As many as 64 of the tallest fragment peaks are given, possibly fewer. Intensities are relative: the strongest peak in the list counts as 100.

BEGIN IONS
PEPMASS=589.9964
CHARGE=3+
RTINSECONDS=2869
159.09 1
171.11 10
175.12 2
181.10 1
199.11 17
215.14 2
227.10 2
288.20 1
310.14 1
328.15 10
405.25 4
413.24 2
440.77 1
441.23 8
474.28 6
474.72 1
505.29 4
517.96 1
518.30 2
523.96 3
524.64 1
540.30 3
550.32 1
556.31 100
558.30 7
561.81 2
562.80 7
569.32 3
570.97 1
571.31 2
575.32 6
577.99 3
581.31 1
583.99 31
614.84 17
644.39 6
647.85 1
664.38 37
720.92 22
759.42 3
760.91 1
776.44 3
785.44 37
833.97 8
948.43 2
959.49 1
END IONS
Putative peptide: TPEIVLRAEDGLWLR - confident
Modifications: none
Explained intensity: 93%
Backbone bonds with an ion: 13 of 14
Measured neutral mass: 1766.967 Da
Fragment annotation: 175.12 is y1, 288.20 is y2, 474.28 is y3, 644.39 is y5, 759.42 is y6, 959.49 is y8, 558.30 is y9++, 614.84 is y10++, 664.38 is y11++, 720.92 is y12++, 785.44 is y13++, 523.96 is y13+++, 833.97 is y14++, 556.31 is y14+++, 199.11 is b2, 328.15 is b3, 441.23 is b4, 540.30 is b5, 405.25 is b7++, 440.77 is b8++, 505.29 is b9++, 562.80 is b10++, 647.85 is b12++, 776.44 is y13-H2O++, 181.10 is b2-H2O, 310.14 is b3-H2O, 171.11 is a2, 413.24 is a4, 583.99 is prec-H2O+++, 227.10 is internal-PE, 159.09 is immonium W

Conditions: Sample details: run type: standard. Fragmentation mode: HCD. No biological sample was used; the peptides were synthesised.